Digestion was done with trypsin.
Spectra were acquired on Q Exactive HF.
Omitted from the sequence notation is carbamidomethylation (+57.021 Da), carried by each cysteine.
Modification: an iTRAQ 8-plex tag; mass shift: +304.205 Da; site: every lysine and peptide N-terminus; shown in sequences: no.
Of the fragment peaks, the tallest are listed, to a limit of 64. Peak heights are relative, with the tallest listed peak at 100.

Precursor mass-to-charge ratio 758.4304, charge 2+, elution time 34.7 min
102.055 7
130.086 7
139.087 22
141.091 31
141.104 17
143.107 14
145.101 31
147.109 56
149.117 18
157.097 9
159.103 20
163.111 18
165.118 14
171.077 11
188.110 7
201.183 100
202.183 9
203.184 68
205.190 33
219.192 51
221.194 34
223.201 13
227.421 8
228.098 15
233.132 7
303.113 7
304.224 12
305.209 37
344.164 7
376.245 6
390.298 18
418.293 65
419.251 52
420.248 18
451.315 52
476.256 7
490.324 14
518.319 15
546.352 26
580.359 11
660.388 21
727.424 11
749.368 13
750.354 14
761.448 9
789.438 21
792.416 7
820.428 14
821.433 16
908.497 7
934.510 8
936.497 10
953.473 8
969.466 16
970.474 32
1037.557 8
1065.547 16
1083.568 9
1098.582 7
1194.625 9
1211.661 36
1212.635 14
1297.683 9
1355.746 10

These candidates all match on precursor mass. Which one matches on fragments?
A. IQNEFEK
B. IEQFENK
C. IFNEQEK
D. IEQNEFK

A
Ion matches (b and y): 10 for A, 4 for B, 7 for C and 6 for D.

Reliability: probable, 95%
Matched peaks: 451.315 is y1, 580.359 is y2, 727.424 is y3, 1098.582 is y6, 418.293 is b1, 546.352 is b2, 660.388 is b3, 789.438 is b4, 936.497 is b5, 1065.547 is b6, 953.473 is y5-NH3, 390.298 is a1, 102.055 is imm E, 305.209 is tag ion